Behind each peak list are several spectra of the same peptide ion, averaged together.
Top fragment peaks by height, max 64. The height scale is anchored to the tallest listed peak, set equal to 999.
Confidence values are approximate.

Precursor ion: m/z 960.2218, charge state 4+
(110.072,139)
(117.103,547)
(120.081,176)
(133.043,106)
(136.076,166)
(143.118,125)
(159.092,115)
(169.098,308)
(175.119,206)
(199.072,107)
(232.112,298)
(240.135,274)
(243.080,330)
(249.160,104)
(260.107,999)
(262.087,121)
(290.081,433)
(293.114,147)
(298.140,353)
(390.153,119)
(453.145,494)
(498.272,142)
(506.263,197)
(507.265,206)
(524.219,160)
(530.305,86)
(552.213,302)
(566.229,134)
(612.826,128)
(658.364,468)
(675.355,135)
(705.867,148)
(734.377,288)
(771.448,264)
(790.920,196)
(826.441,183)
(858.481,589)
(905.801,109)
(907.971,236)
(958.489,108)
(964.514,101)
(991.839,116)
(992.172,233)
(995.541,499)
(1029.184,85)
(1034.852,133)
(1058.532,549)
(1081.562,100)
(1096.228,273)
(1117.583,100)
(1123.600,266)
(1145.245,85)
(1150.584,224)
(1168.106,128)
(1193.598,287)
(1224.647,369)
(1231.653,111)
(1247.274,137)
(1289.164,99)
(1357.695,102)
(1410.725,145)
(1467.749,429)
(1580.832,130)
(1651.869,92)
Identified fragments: 175.119 y1, 530.305 y4, 658.364 y6, 771.448 y7, 858.481 y8, 995.541 y9, 498.272 y9^2+, 1123.600 y10, 1224.647 y11, 612.826 y11^2+, 1410.725 y12, 705.867 y12^2+, 1467.749 y13, 734.377 y13^2+, 1580.832 y14, 790.920 y14^2+, 1651.869 y15, 826.441 y15^2+, 907.971 y16^2+, 964.514 y17^2+, 1081.562 y19^2+, 1231.653 y22^2+, 1289.164 y23^2+, 1357.695 y24^2+, 991.839 y27^3+, 1034.852 y28^3+, 1058.532 y29^3+, 1096.228 y30^3+, 1150.584 y31^3+, 1193.598 y32^3+, 260.107 b2, 552.213 b4, 232.112 a2, 524.219 a4, 262.087 int(C[Carbamidomethyl]E-28), 290.081 int(C[Carbamidomethyl]E), 293.114 int(EY), 453.145 int(C[Carbamidomethyl]EY), 566.229 int(C[Carbamidomethyl]EYI), 110.072 imm H, 120.081 imm F, 133.043 imm C(cam), 136.076 imm Y, 159.092 imm W, 992.172 y27^3+ isotope
Proposed peptide: VC[Carbamidomethyl]EYIAETSAHDKTASFLYALGWTQHSIGAQNIR (confidence 99%)
Calculated monoisotopic mass: 3836.8581 Da
Explained intensity: 76%
Bond coverage: 24 of 33
Residues the ladder does not order: V1-C2, T8-A10, K13-A15, S16-F17, G29-A30, Q31-I33

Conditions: This sample is of Escherichia coli origin. The fragmentation method was HCD.